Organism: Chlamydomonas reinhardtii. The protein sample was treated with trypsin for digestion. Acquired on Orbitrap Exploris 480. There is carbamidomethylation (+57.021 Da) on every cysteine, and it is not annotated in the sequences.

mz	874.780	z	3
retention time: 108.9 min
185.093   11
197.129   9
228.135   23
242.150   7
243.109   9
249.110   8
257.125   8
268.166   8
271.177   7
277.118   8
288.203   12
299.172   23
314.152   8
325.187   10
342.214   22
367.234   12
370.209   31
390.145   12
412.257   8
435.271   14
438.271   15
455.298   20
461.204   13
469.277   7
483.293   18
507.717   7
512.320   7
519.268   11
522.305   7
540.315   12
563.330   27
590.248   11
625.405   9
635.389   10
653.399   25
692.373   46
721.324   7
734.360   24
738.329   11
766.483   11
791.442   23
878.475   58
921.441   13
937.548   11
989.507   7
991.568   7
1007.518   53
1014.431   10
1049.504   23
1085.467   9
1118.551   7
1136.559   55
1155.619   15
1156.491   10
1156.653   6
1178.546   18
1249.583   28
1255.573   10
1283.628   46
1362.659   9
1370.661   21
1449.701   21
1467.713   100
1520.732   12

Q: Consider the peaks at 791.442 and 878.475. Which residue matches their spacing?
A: The gap amounts to 87.033; the matching residue is serine (S) at residue mass 87.032.

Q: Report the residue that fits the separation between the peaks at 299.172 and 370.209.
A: The difference is 71.037, which corresponds to alanine (A), residue mass 71.037.

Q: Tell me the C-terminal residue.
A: R, arginine.

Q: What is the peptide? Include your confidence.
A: {"AGLGAIGLINGAM[+15.9949]PSFEESVEQFIR": "very high, 99%"}

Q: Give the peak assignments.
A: int. PS (185.09), b3 (242.15), int. NGA (243.11), y2-17 (271.18), int. FE (277.12), y2 (288.20), b4 (299.17), a5 (342.21), b5 (370.21), int. NGAM[+15.9949] (390.15), y3 (435.27), a6 (455.30), int. PSFE (461.20), b6 (483.29), a7 (512.32), b7-18 (522.31), b7 (540.32), y4 (563.33), int. PSFEE (590.25), a8 (625.41), b8-18 (635.39), b8 (653.40), y5 (692.37), y12^2 (734.36), b9 (766.48), y6 (791.44), y7 (878.48), b11 (937.55), y8-18 (989.51), y8 (1007.52), y9-18 (1118.55), y9 (1136.56), b13 (1155.62), y10 (1283.63), y11 (1370.66), y12-18 (1449.70), y12 (1467.71)
Probably co-isolated: VQASLAEGASLSDAWSR, charge 2, m/z 874.43; its peaks: b2 (228.14), y4 (519.27), y6 (721.32), y8 (921.44), y10 (1049.50), y11 (1178.55), y12 (1249.58), y13 (1362.66), y15 (1520.73)